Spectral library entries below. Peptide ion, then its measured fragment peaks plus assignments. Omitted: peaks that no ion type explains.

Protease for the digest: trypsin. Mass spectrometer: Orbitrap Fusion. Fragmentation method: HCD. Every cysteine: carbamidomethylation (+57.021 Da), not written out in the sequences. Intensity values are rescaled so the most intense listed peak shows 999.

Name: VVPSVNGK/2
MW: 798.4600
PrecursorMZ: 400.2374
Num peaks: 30
129.102 173 y1-H2O
130.087 60 y1-NH3
147.113 121 y1
157.097 90 internal PS-CO
167.082 47 internal PS-H2O
169.134 18 internal VP-CO
171.149 999 a2
185.092 122 internal PS
186.124 36 y2-H2O
187.108 37 y2-NH3
197.129 119 internal VP
199.144 227 b2
204.135 100 y2
214.119 21 internal VN
266.150 74 internal VPS-H2O
284.162 51 internal VPS
292.656 20 y6-NH3(2+)
301.151 129 y3-NH3
301.169 770 y6(2+)
318.177 297 y3
358.173 16 internal SVNG
398.203 98 internal PSVN
417.245 186 y4
455.226 24 internal PSVNG
486.266 44 y5-H2O
487.250 50 y5-NH3
504.277 547 y5
583.320 86 y6-H2O
584.303 80 y6-NH3
601.330 722 y6
Confidence: secure, 99%

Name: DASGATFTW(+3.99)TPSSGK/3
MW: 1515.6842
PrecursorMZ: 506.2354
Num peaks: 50
120.081 286 F immonium
129.102 109 y1-H2O
130.086 35 y1-NH3
145.061 78 internal SG
145.097 24 internal AT-CO
147.113 75 y1
157.097 34 internal PS-CO
159.076 879 a2
173.092 35 internal AT
185.092 26 internal PS
187.071 360 b2
204.134 80 y2
212.103 31 internal GAT-H2O
216.098 111 internal ASG
221.128 142 internal TF-CO
230.114 32 internal GAT
238.129 132 y5(2+)
249.123 85 internal TF
254.113 30 internal PSS-H2O
256.093 28 b3-H2O
272.125 28 internal PSS
273.156 30 y3-H2O
274.103 65 b3
274.120 27 internal TW(+3.99)-H2O
291.166 163 y3
292.129 93 internal TW(+3.99)
313.115 34 b4-H2O
317.146 67 internal SGAT
350.171 26 internal TFT
360.188 45 y4-H2O
378.198 157 y4
384.152 34 b5-H2O
402.162 39 b5
425.209 57 y8-H2O(2+)
457.238 79 y5-H2O
475.251 999 y5
485.198 93 b6-H2O
503.211 47 b6
549.268 48 y10-H2O(2+)
558.286 83 y6-H2O
576.298 419 y6
632.268 95 b7-H2O
733.317 42 b8-H2O
748.361 67 y7-H2O
749.349 85 y7-NH3
766.372 185 y7
849.409 93 y8-H2O
867.420 216 y8
996.474 45 y9-H2O
1014.487 86 y9
Confidence: probable, 90%

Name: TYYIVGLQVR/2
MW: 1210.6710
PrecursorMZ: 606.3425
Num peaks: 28
129.102 87 internal VG-CO
136.076 371 Y immonium
143.118 45 internal GL-CO
157.097 23 internal VG
158.092 26 y1-NH3
171.113 28 internal GL
175.119 148 y1
200.138 24 internal QV-CO
228.135 27 internal QV
237.123 999 a2
242.149 23 internal LQ
249.160 168 internal YI-CO
265.118 547 b2
274.187 30 y2
277.155 114 internal YI
299.171 26 internal GLQ
385.217 22 y3-NH3
402.246 45 y3
428.181 314 b3
440.217 26 internal YYI
515.329 59 y4
523.257 20 b4-H2O
541.265 56 b4
572.351 595 y5
654.392 22 y6-NH3
671.419 727 y6
784.503 383 y7
947.566 612 y8
Confidence: secure, 99%

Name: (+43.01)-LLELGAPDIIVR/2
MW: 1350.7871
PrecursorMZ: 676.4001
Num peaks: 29
129.102 259 a1
157.097 279 b1
175.119 126 y1
199.180 88 internal II-CO
201.123 58 internal DI-CO
213.087 52 internal PD
215.139 68 internal LE-CO
225.123 49 internal LE-H2O
226.119 38 internal GAP
227.175 87 internal II
229.118 33 internal DI
243.134 307 internal LE
270.181 638 b2
274.187 44 y2
326.171 52 internal PDI
356.218 132 internal LEL
371.230 42 a3
387.271 54 y3
399.224 479 b3
413.239 38 internal LELG
500.354 147 y4
512.307 68 b4
569.327 70 b5
712.434 510 y6
783.471 169 y7
840.493 999 y8
953.577 355 y9
1082.617 174 y10
1195.699 36 y11
Confidence: probable, 90%